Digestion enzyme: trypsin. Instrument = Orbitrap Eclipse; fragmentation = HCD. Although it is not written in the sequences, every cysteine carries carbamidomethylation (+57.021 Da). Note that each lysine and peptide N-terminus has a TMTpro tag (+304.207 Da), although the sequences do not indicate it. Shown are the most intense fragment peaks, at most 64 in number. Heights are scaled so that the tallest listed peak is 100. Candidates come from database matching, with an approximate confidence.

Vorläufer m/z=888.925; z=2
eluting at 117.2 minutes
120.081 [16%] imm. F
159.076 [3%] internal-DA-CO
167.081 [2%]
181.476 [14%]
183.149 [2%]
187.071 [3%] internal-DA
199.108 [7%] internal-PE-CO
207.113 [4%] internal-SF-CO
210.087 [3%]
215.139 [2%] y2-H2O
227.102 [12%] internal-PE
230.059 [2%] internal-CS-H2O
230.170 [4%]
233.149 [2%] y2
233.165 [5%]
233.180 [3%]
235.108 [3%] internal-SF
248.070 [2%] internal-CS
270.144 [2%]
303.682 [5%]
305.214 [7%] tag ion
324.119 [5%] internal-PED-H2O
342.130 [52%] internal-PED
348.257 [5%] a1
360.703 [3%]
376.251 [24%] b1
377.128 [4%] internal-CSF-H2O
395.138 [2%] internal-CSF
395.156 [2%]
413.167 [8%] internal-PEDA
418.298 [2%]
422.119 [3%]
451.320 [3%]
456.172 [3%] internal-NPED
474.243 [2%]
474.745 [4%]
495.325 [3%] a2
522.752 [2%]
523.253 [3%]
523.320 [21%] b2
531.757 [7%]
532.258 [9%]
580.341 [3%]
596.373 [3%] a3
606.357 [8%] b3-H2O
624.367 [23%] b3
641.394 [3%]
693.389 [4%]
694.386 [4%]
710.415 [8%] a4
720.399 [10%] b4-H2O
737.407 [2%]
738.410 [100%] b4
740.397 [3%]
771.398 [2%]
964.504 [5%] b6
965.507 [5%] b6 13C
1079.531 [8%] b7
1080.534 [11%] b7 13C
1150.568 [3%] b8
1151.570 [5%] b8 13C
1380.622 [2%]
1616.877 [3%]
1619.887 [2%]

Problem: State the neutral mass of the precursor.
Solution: Subtract 1.00728 from the m/z and multiply the result by 2: 1775.835 Da.

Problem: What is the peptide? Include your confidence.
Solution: AFTNPEDACSFIT
Probability correct: 0.99
Also possible: nothing close

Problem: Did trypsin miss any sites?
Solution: The peptide contains none.